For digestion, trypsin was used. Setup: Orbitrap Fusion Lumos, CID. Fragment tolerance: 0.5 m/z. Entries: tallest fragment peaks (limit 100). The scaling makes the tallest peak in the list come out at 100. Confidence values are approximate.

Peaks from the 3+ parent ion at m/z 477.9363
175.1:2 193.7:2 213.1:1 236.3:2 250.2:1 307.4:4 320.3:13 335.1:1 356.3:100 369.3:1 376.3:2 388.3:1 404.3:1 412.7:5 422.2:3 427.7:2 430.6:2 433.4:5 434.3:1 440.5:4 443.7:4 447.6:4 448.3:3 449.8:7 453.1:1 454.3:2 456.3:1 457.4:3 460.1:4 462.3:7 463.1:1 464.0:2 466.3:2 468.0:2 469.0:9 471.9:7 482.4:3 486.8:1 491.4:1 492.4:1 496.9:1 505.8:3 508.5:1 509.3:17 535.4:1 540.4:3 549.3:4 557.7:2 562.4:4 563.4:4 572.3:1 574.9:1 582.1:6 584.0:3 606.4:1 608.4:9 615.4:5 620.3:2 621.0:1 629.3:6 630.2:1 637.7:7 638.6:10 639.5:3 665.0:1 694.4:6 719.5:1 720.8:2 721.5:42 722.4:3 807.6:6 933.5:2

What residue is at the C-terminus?
R, that is, arginine.

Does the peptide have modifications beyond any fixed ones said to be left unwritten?
Yes. What should be reported: a TMT 6/10/11-plex tag on the N-terminus and carbamidomethylation on C9.

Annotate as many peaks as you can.
y(3) at 422.2, y(4) at 509.3, y(5) at 608.4, y(6) at 721.5, b(4)²⁺ at 356.3, b(6)²⁺ at 462.3, b(7)²⁺ at 505.8, b(8)²⁺ at 549.3, b(9)²⁺ at 629.3, b(2)-NH3 at 482.4, y(6) iso1 at 722.4

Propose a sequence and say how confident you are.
{"[TMT6plex]-RLPDLVSSC[Carbamidomethyl]R": "99%"}

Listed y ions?
y3, y4, y5 and y6.

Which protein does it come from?
Proline-rich protein 12 (PRR12, Q9ULL5), residues 1120 to 1129.

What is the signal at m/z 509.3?
That's y(4) at m/z 509.3, in other words the last 4 residues (SSCR), charge 1+.

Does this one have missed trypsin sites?
Cleavage was missed after R1, for a total of 1.